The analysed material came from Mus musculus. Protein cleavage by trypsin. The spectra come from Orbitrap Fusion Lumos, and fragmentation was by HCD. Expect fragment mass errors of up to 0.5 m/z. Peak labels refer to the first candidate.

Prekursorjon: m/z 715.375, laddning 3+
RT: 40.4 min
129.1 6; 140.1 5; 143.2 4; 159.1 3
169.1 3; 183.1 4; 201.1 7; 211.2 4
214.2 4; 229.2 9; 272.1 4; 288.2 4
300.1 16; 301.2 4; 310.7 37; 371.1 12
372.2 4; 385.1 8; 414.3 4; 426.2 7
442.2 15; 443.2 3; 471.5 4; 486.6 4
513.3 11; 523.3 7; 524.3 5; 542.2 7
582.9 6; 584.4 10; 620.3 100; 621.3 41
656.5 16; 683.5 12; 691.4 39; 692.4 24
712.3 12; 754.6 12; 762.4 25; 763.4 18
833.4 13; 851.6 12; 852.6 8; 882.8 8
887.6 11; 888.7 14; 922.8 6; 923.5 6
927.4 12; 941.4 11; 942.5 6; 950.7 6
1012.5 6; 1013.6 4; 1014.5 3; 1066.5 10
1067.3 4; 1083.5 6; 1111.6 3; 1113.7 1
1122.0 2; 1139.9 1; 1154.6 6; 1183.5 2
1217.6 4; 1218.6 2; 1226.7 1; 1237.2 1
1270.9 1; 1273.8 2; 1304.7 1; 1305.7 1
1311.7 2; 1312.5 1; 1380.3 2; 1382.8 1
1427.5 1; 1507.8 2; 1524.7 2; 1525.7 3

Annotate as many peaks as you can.
- 426.2: y4+
- 523.3: y5+ +P
- 620.3: y6+ +P
- 310.7: y6++
- 691.4: y7+ +A
- 762.4: y8+ +A
- 833.4: y9+ +A
- 1217.6: y13+
- 1304.7: y14+ +S
- 887.6: y19++
- 229.2: b2+ +DL
- 300.1: b3+ +A
- 371.1: b4+ +A
- 442.2: b5+ +A
- 513.3: b6+ +A
- 584.4: b7+ +A
- 712.3: b8+ +Q
- 927.4: b10+ +KS
- 1111.6: b12+ +PS
- 656.5: b14++ +AE
- 1524.7: b17+ +AAA
- 582.9: b13-H2O++
- 201.1: a2+
- 851.6: b19-NH3++ or y18++
- 372.2: b4+ M+1
- 443.2: b5+ M+1
- 621.3: y6+ M+1
- 1218.6: y13+ M+1
- 1305.7: y14+ M+1

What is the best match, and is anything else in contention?
1. DLAAAAAQKSPSAEAAAPPPGPR - firm